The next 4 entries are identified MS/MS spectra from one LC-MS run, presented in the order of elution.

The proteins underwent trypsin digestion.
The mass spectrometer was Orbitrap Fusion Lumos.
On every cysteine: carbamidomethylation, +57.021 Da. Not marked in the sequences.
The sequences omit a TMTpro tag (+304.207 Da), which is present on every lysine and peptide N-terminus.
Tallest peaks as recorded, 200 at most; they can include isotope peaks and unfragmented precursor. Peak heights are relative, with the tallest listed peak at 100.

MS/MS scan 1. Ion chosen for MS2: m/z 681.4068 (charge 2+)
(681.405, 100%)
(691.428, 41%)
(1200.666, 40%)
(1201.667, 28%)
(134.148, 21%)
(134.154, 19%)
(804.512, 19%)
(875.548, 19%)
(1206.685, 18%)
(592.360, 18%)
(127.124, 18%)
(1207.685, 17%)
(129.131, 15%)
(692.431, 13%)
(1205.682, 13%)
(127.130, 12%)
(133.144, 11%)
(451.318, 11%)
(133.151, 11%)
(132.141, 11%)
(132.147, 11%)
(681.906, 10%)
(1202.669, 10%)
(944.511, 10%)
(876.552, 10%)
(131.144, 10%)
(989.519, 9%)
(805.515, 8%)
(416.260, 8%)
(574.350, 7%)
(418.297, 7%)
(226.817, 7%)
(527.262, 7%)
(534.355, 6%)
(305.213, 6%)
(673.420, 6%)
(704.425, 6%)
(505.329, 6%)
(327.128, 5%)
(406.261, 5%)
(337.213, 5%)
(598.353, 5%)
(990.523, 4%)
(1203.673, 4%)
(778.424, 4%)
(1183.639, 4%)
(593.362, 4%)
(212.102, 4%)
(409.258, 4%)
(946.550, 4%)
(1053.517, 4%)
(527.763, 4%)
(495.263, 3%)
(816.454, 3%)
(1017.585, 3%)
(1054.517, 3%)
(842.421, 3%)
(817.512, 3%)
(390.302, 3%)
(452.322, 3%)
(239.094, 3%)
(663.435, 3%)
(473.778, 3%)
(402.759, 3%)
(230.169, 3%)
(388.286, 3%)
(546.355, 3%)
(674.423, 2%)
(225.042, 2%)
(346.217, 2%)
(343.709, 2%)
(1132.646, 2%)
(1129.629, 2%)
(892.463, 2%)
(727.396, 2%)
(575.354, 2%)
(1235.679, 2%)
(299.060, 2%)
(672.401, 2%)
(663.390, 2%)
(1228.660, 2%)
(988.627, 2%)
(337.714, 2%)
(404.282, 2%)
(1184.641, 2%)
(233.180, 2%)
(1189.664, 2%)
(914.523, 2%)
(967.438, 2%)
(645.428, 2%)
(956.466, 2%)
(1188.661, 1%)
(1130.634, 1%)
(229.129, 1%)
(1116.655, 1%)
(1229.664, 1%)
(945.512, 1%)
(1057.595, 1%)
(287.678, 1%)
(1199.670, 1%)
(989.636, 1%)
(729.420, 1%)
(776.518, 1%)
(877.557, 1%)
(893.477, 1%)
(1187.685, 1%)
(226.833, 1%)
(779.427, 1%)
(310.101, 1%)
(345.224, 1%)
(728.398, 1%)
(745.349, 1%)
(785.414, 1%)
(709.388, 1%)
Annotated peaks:
- 345.224: y3 +VAR
- 416.260: y4 +A
- 729.420: y7 +AIQ[Deamidated]
- 816.454: y8 +S
- 944.511: y9 +Q
- 418.297: b1 +I
- 546.355: b2 +Q
- 704.425: b4 +SA
- 817.512: b5 +I
- 946.550: b6 +Q[Deamidated]
- 1017.585: b7 +A
- 1116.655: b8 +V
- 1187.685: b9 +A
- 229.129: y2-NH3
- 390.302: a1
- 672.401: p-H2O²⁺
- 681.405: p²⁺
- 305.213: tag ion
- 127.124: reporter ion
- 127.130: reporter ion
- 129.131: reporter ion
- 131.144: reporter ion
- 132.141: reporter ion
- 132.147: reporter ion
- 133.144: reporter ion
- 133.151: reporter ion
- 134.148: reporter ion
- 134.154: reporter ion
- 681.906: p²⁺ M+1
- 945.512: y9 M+1
Peptide call: IQSAIQ[Deamidated]AVAR
P(correct): 0.90
Species: Bdellovibrio bacteriovorus | Precursor neutral mass: 1360.799 Da

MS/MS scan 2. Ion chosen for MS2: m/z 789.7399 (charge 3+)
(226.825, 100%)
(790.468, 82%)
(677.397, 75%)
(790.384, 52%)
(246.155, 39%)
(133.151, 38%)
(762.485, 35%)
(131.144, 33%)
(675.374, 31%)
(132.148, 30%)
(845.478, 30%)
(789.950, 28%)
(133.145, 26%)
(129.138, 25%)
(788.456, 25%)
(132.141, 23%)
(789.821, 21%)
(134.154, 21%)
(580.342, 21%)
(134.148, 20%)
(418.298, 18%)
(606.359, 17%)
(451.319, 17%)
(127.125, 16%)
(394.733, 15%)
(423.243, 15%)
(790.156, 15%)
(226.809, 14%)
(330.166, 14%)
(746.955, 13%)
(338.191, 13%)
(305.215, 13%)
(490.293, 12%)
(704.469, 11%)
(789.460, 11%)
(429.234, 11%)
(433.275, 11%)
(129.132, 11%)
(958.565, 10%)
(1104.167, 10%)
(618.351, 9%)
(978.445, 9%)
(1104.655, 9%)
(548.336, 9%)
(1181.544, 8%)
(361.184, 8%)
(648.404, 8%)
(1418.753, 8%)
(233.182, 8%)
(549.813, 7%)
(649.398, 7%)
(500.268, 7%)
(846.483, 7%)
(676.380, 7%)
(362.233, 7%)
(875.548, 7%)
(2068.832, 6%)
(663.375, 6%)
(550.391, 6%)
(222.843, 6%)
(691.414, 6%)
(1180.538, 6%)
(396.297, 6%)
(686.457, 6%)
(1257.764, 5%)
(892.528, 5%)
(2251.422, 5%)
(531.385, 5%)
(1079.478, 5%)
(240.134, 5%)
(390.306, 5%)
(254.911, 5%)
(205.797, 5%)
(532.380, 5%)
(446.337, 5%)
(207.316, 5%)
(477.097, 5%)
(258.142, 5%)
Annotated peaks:
- 246.155: y2 +AR
- 361.184: y3 +N[Deamidated]
- 978.445: y8
- 1180.538: y10 +TT
- 362.233: b1 +G
- 490.293: b2 +Q
- 618.351: b3 +Q
- 675.374: b4 +G
- 845.478: b6 +IG
- 958.565: b7 +I
- 240.134: int(GIS-H2O)
- 258.142: int(GIS)
- 305.215: tag ion
- 127.125: reporter ion
- 129.132: reporter ion
- 129.138: reporter ion
- 131.144: reporter ion
- 132.141: reporter ion
- 132.148: reporter ion
- 133.145: reporter ion
- 133.151: reporter ion
- 134.148: reporter ion
- 134.154: reporter ion
- 676.380: b4 M+1
- 846.483: b6 M+1
- 1181.544: y10 M+1
Peptide call: GQQGIGISAATTWAQMTN[Deamidated]AR
P(correct): 0.98
Species: Bdellovibrio bacteriovorus | Precursor neutral mass: 2366.198 Da

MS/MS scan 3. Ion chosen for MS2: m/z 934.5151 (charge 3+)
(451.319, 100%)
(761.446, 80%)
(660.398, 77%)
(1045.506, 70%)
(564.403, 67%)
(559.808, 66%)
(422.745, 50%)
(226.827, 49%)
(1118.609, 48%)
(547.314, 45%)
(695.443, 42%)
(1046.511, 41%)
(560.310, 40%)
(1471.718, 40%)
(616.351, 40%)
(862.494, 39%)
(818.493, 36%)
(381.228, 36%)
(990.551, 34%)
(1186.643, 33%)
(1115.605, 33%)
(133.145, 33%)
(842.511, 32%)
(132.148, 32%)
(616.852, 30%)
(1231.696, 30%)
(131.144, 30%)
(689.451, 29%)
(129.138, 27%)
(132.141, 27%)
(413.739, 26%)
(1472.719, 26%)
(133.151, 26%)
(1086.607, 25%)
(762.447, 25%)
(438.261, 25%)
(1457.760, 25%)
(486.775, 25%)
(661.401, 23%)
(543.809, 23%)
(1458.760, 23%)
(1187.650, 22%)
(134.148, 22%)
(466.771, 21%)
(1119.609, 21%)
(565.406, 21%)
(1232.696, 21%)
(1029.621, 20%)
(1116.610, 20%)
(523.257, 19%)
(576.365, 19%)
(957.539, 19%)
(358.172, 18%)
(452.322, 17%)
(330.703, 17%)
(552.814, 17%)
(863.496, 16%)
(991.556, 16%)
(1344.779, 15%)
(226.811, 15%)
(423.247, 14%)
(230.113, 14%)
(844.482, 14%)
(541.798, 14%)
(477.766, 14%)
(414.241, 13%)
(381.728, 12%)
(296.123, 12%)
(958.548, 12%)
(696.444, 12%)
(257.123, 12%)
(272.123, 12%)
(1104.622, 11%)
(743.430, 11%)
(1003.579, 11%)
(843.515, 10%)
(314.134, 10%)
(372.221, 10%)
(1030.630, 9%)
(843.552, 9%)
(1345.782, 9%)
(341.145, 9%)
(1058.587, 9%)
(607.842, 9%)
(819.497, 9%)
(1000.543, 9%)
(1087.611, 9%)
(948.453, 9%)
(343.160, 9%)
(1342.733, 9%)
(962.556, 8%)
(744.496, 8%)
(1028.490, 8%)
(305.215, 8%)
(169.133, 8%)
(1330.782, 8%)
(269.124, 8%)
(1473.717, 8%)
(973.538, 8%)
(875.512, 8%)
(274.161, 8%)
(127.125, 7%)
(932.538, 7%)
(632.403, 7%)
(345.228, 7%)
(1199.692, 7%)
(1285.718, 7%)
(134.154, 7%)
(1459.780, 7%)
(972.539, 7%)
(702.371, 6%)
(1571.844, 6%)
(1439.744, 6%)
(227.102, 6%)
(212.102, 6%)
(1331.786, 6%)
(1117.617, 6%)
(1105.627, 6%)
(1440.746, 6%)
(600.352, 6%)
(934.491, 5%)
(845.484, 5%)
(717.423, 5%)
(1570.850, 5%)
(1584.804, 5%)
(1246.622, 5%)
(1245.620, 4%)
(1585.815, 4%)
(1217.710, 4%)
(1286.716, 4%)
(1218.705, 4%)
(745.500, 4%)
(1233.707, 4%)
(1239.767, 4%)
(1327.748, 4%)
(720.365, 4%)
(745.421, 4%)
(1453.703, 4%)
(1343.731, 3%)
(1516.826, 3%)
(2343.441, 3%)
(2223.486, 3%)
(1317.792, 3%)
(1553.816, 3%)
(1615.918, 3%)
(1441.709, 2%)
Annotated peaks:
- 451.319: y1 +K
- 564.403: y2 +L
- 695.443: y3 +M
- 842.511: y4 +F
- 957.539: y5 +D
- 1058.587: y6 +T
- 1115.605: y7 +G
- 1186.643: y8 +A
- 1285.718: y9 +V
- 1342.733: y10 +G
- 1457.760: y11 +N[Deamidated]
- 1570.850: y12 +I
- 547.314: b2 +NQ
- 660.398: b3 +L
- 761.446: b4 +T
- 862.494: b5 +T
- 990.551: b6 +Q
- 1118.609: b7 +Q
- 1231.696: b8 +L
- 1344.779: b9 +I
- 1516.826: b11 +N[Deamidated]G
- 1439.744: y11-H2O
- 1553.816: y12-NH3
- 743.430: b4-H2O
- 844.482: b5-H2O
- 972.539: b6-H2O
- 1327.748: b9-NH3
- 632.403: a3
- 962.556: a6
- 212.102: int(TQ-H2O)
- 230.113: int(TQ)
- 257.123: int(QQ)
- 272.123: int(N[Deamidated]GV)
- 343.160: int(N[Deamidated]GVA)
- 358.172: int(TQQ)
- 305.215: tag ion
- 127.125: reporter ion
- 129.138: reporter ion
- 131.144: reporter ion
- 132.141: reporter ion
- 132.148: reporter ion
- 133.145: reporter ion
- 133.151: reporter ion
- 134.148: reporter ion
- 134.154: reporter ion
- 452.322: y1 M+1
- 565.406: y2 M+1
- 661.401: b3 M+1
- 696.444: y3 M+1
- 762.447: b4 M+1
- 843.515: y4 M+1
- 845.484: b5-H2O M+1
- 863.496: b5 M+1
- 958.548: y5 M+1
- 973.538: b6-H2O M+1
- 991.556: b6 M+1
- 1116.610: y7 M+1
- 1117.617: y7 M+2
- 1119.609: b7 M+1
- 1187.650: y8 M+1
- 1232.696: b8 M+1
- 1233.707: b8 M+2
- 1286.716: y9 M+1
- 1343.731: y10 M+1
- 1345.782: b9 M+1
- 1440.746: y11-H2O M+1
- 1458.760: y11 M+1
- 1571.844: y12 M+1
Peptide call: NQLTTQQLIN[Deamidated]GVAGTDFMLK
P(correct): 0.99
Precursor neutral mass: 2800.523 Da

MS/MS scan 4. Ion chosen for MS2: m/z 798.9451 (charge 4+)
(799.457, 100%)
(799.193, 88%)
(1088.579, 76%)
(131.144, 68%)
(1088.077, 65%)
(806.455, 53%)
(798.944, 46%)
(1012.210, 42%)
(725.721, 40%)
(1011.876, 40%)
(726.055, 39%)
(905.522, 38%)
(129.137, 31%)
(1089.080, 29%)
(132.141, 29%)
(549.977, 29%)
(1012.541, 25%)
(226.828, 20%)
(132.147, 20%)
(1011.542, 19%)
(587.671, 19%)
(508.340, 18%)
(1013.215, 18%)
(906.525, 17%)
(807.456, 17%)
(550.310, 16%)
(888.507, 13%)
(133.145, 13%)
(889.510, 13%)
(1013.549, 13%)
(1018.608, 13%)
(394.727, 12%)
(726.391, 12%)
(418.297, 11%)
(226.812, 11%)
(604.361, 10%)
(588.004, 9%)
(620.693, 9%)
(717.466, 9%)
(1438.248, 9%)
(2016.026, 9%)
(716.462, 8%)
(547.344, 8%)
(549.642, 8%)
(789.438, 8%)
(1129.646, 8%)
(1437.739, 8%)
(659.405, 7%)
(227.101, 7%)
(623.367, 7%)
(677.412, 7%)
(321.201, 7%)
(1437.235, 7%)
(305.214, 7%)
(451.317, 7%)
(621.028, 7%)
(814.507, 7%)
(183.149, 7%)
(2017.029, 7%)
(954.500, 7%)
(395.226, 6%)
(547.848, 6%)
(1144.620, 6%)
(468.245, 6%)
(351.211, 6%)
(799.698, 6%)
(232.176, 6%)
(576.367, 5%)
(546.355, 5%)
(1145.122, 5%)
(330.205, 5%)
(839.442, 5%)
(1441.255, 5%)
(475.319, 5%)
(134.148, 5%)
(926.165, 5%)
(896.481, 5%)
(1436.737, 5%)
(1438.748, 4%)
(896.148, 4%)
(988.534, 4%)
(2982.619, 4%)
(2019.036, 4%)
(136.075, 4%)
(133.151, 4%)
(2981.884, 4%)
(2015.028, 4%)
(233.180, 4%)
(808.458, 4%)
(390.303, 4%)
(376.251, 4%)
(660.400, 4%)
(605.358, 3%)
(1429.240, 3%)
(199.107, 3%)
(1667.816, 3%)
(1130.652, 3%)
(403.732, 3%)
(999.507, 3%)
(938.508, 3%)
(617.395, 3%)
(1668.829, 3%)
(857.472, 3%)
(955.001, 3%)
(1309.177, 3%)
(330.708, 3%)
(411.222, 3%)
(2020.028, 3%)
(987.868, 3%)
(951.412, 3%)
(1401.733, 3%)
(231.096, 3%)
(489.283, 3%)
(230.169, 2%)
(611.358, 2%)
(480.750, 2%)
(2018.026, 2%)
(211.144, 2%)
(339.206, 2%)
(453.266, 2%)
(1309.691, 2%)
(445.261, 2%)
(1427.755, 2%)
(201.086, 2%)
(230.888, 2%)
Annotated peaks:
- 451.317: y1 +K
- 508.340: y2 +G
- 623.367: y3 +D
- 839.442: y5 +SE
- 938.508: y6 +V
- 954.500: y11²⁺
- 1088.077: y14²⁺ +PGL
- 725.721: y14³⁺
- 1144.620: y15²⁺ +I
- 418.297: b1 +I
- 475.319: b2 +G
- 576.367: b3 +T
- 677.412: b4 +T
- 806.455: b5 +E
- 905.522: b6 +V
- 1018.608: b7 +I
- 605.358: y3-H2O
- 411.222: y5-H2O²⁺
- 659.405: b4-H2O
- 390.303: a1
- 798.944: p⁴⁺
- 183.149: int(IP-CO)
- 211.144: int(IP)
- 231.096: int(TE)
- 305.214: tag ion
- 129.137: reporter ion
- 131.144: reporter ion
- 132.141: reporter ion
- 132.147: reporter ion
- 133.145: reporter ion
- 133.151: reporter ion
- 134.148: reporter ion
- 726.055: y14³⁺ M+1
- 726.391: y14³⁺ M+2
- 799.193: p⁴⁺ M+1
- 807.456: b5 M+1
- 808.458: b5 M+2
- 906.525: b6 M+1
- 955.001: y11²⁺ M+1
- 1088.579: y14²⁺ M+1
- 1089.080: y14²⁺ M+2
- 1145.122: y15²⁺ M+1
Peptide call: IGTTEVIPGLAEKWEVSEDGK plus a sodium ion in place of a proton (+21.982 Da), site not determined
P(correct): 0.90
Precursor neutral mass: 3191.751 Da